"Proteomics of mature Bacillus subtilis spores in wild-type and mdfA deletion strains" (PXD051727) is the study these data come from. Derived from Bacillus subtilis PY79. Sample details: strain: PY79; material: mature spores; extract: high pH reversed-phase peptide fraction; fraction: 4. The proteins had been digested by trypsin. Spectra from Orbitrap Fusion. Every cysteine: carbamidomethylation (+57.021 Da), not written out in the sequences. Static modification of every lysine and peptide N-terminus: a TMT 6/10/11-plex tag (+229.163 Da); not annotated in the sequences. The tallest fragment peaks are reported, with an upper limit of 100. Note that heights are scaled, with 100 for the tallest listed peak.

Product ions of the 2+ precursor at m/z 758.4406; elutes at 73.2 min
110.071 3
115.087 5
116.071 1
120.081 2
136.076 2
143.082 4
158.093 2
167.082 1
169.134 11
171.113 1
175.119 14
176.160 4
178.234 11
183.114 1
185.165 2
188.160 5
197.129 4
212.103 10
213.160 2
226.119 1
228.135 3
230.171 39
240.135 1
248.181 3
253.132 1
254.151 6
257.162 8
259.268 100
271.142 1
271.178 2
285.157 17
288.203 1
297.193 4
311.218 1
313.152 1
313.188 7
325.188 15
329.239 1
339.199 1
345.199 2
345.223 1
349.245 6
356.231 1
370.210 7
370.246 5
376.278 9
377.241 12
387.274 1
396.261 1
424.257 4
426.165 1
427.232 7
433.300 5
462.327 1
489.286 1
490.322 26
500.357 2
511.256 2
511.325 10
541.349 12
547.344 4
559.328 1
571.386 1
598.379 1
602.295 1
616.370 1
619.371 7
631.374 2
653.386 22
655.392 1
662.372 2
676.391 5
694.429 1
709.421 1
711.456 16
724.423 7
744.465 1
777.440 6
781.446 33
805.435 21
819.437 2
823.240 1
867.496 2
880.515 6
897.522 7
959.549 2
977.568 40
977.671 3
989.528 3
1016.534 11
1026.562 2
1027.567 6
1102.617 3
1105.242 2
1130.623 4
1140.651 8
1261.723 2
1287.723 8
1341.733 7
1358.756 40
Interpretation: FLEGEPNIVIR
Confidence: firm, 99%
Modifications: only the fixed ones | Molecular formula: C67[13C]4H115N16[15N]O19 | Precursor mass error: +0.4 ppm | Share of listed intensity explained: 30% | Source protein: UPF0702 transmembrane protein YetF (yetF, O31533)
Fragment matches:
120.081: immonium F
158.093: y1-NH3
175.119: y1
230.171: whole tag
271.178: y2-NH3
288.203: y2
325.188: PNI internal
349.245: a1
356.231: y6^2
370.246: y3-NH3
377.241: b1
387.274: y3
424.257: PNIV internal
462.327: a2
490.322: b2
500.357: y4
619.371: b3
676.391: b4
694.429: y6-NH3
711.456: y6
777.440: a5
805.435: b5
897.522: y8
1016.534: b7
1026.562: y9